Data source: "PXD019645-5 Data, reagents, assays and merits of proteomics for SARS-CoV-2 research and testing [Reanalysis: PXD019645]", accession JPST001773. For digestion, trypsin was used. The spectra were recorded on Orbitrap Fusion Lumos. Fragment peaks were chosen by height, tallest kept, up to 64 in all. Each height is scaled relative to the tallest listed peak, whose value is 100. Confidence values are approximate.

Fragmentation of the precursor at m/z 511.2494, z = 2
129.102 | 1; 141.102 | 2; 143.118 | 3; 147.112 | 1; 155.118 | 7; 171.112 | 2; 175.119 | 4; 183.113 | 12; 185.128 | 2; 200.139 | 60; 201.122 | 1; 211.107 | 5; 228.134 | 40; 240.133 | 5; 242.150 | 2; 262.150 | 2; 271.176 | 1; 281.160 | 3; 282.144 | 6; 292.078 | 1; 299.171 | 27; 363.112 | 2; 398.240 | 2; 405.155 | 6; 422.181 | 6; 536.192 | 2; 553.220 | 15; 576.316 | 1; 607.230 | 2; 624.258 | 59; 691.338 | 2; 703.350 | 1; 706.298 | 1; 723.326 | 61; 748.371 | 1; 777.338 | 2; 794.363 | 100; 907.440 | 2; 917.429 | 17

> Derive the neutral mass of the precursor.
By the relation M = (m/z − 1.00728) × 2, M is 1020.484 Da.

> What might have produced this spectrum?
NLAVAMC[+57.0215]SR (prob. 0.99)

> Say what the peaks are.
{"int(AV-CO)": 143.118, "int(AV)": 171.112, "y1": 175.119, "int(LA)": 185.128, "a2": 200.139, "b2-NH3": 211.107, "b2": 228.134, "int(AVA)": 242.150, "y2": 262.150, "a3": 271.176, "b3-H2O": 281.160, "b3-NH3": 282.144, "int(MC[+57.0215])": 292.078, "b3": 299.171, "int(AMC[+57.0215])": 363.112, "b4": 398.240, "y3-NH3": 405.155, "y3": 422.181, "y4-NH3": 536.192, "y4": 553.220, "y5-NH3": 607.230, "y5": 624.258, "y6-NH3": 706.298, "y6": 723.326, "y7-NH3": 777.338, "y7": 794.363, "y8": 907.440}

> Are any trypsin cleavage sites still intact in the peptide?
No site was missed.

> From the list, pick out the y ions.
y1, y2, y3, y4, y5, y6, y7 and y8.